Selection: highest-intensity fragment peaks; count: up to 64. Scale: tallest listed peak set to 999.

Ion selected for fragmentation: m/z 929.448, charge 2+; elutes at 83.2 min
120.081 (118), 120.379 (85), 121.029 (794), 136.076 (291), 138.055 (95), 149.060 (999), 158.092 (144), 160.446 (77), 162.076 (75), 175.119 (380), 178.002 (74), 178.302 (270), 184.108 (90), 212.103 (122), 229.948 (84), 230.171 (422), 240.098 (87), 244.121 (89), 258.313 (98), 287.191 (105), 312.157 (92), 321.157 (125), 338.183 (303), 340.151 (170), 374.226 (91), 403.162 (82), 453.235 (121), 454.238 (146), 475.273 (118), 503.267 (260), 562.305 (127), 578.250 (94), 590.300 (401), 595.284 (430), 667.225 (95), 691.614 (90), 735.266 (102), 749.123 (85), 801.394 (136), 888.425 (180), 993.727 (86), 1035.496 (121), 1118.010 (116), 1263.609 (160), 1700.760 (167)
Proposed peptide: (tmt)-GSESPNSFLDQEYR
Estimated confidence: near certain
Elemental formula: C77[13C]4H121N20[15N]O29; Share of listed intensity explained: 49%; Bonds covered: 10 of 13; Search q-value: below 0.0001; Source protein: Connector enhancer of kinase suppressor of ras 2 (Cnksr2, Q80YA9); Residues: 387-400; Measured neutral mass: 1856.881 Da; Residues the ladder does not order: P5-N6, L9-D10, Q11-E12
Fragment ions: F immonium = 120.081, Y immonium = 136.076, y1-17 = 158.092, y1 = 175.119, int(PN-28) = 184.108, int(PN) = 212.103, whole tag = 230.171, b1 = 287.191, y2-17 = 321.157, y2 = 338.183, b2 = 374.226, a3 = 475.273, b3 = 503.267, a4 = 562.305, b4 = 590.300, y4 = 595.284, b6 = 801.394, b7 = 888.425, b8 = 1035.496, b10 = 1263.609

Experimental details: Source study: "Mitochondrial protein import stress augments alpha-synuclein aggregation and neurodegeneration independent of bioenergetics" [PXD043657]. Sample organism: Mus musculus. Sample details: material: spinal cord, Triton X-100 insoluble fraction; extract: 0.5% Triton X-100 insoluble fraction. The peptides come from proteins digested with trypsin. Recorded on Orbitrap Fusion Lumos.